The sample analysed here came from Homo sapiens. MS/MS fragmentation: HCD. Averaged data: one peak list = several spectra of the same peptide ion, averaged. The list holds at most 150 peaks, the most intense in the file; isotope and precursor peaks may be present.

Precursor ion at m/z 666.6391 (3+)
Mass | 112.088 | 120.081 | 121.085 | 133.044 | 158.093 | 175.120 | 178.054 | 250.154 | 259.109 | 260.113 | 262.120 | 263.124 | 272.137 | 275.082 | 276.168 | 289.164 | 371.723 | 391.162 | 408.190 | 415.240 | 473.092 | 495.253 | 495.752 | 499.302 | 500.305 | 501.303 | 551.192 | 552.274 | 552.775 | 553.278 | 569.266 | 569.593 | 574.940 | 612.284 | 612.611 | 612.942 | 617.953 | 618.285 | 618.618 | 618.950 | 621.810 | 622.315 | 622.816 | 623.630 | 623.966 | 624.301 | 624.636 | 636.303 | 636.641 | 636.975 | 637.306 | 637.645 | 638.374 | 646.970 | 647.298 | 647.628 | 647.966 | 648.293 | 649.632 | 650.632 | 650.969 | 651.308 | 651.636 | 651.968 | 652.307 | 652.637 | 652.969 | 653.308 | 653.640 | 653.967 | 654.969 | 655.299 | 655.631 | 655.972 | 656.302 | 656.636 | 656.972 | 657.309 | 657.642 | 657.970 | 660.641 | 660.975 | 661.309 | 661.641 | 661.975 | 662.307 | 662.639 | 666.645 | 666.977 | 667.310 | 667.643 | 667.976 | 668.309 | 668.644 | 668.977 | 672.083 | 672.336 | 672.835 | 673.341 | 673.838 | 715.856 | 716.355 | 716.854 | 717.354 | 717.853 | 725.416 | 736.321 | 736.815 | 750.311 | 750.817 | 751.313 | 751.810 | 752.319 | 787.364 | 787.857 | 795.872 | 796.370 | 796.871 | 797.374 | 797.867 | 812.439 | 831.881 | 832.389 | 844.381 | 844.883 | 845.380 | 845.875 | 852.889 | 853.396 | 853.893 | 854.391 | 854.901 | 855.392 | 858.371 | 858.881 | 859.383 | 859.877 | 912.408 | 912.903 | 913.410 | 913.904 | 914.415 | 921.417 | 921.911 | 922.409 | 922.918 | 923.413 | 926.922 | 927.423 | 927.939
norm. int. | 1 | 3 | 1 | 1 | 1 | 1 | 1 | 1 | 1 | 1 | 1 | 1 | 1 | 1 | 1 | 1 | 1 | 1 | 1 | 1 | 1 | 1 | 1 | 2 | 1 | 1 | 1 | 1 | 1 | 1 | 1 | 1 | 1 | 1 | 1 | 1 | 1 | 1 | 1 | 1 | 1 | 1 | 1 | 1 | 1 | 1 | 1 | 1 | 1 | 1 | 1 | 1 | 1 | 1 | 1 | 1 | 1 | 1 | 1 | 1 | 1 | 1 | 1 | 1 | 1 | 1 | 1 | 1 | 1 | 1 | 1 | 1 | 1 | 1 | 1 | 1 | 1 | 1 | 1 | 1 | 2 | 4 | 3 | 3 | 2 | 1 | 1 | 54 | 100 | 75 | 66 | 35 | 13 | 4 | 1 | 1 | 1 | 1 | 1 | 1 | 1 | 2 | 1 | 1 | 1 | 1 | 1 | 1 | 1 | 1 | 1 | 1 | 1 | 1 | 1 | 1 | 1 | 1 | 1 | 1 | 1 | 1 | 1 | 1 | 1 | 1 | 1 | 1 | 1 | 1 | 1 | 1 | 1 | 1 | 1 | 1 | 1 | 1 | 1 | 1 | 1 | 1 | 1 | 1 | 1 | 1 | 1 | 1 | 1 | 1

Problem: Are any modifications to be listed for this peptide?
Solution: Yes, the peptide carries acetylation on the N-terminus, carbamidomethylation on C4 and carbamidomethylation on C9.

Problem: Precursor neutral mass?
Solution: The calculation (m/z − 1.00728) × 3 returns 1996.895 Da.

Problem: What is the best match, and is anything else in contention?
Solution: (ac)-SFNC(cam)STRNC(cam)SSRPIGGR
Probability correct: 99%
Other possibilities: n/a

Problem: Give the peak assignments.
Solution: 112.088: imm(R-NH3) | 120.081: imm(F) | 121.085: imm(F) iso1 | 133.044: imm(C(cam)) | 158.093: y1-NH3 | 175.120: y1 | 250.154: y5^2 | 259.109: b2-H2O | 260.113: b2-H2O iso1 | 262.120: internal-FN | 263.124: internal-FN iso1 | 272.137: y3-NH3 | 275.082: internal-NC(cam) | 289.164: y3 | 371.723: y7^2 | 391.162: b3 | 415.240: y8^2 | 495.253: y9^2 | 495.752: y9^2 iso1 | 499.302: y5 | 500.305: y5 iso1 | 501.303: y5 iso2 | 551.192: b4 | 552.274: y10^2 | 552.775: y10^2 iso1 | 553.278: y10^2 iso2 | 621.810: y11-NH3^2 | 622.315: y11-NH3^2 iso1 | 622.816: y11-NH3^2 iso2 | 623.630: y16^3 | 623.966: y16^3 iso1 | 624.301: y16^3 iso2 | 624.636: y16^3 iso3 | 638.374: y6-NH3 | 660.641: precursor-H2O^3 | 660.975: precursor-NH3^3 | 661.309: precursor-NH3^3 iso1 | 661.641: precursor-NH3^3 iso2 | 661.975: precursor-NH3^3 iso3 | 666.645: precursor^3 | 666.977: precursor^3 iso1 | 667.310: precursor^3 iso2 | 667.643: precursor^3 iso3 | 672.336: y12-NH3^2 | 672.835: y12-NH3^2 iso1 | 673.341: y12-NH3^2 iso2 | 673.838: y12-NH3^2 iso3 | 715.856: y13-NH3^2 | 716.355: y13-NH3^2 iso1 | 716.854: y13-NH3^2 iso2 | 717.354: y13-NH3^2 iso3 | 725.416: y7-NH3 | 750.311: b12^2 | 750.817: b12^2 iso1 | 751.313: b12^2 iso2 | 751.810: b12^2 iso3 | 795.872: y14-NH3^2 | 796.370: y14-NH3^2 iso1 | 796.871: y14-NH3^2 iso2 | 797.374: y14-NH3^2 iso3 | 812.439: y8-NH3 | 852.889: y15-NH3^2 | 853.396: y15-NH3^2 iso1 | 853.893: y15-NH3^2 iso2 | 854.391: y15-NH3^2 iso3 | 912.408: b16^2 | 912.903: b16^2 iso1 | 913.410: b16^2 iso2 | 913.904: b16^2 iso3